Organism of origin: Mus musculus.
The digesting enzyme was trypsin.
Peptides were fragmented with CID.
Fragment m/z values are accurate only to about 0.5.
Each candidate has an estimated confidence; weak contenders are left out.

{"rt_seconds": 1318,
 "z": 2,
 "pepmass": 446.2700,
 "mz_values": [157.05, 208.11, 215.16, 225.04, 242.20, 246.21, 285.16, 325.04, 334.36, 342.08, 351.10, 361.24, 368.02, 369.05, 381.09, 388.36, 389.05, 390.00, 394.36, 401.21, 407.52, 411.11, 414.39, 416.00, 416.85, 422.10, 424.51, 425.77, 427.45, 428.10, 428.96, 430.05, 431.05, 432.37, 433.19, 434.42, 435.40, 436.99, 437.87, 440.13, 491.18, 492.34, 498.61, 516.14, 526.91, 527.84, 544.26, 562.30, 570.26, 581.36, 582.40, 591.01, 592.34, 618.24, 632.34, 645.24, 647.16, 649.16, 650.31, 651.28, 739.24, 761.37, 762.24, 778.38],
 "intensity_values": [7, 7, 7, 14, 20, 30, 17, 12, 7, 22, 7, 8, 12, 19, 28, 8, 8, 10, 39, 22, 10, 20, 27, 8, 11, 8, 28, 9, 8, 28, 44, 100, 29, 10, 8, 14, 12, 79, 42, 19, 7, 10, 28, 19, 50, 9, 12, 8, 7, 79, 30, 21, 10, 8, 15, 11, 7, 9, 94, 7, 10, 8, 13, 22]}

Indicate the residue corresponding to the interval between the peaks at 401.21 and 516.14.
The gap comes to 114.93. The residue that fits is aspartate (D), residue mass 115.03.

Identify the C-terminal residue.
The residue is lysine (K).

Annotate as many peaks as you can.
{"y3 +TFK[Label:13C(6)]": 401.21, "y4 +D": 516.14, "y5 +K[Label:13C(6)]": 650.31, "y6 +Q": 778.38, "b2 +IQ": 242.20, "b4 +K[Label:13C(6)]D": 491.18, "b5 +T": 592.34, "y5-H2O": 632.34, "y6-NH3": 761.37, "b2-NH3": 225.04, "prec-H2O^2+": 436.99, "y5 iso1": 651.28}

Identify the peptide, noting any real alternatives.
1. IQK[Label:13C(6)]DTFK[Label:13C(6)], 0.99

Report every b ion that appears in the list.
b2, b4 and b5.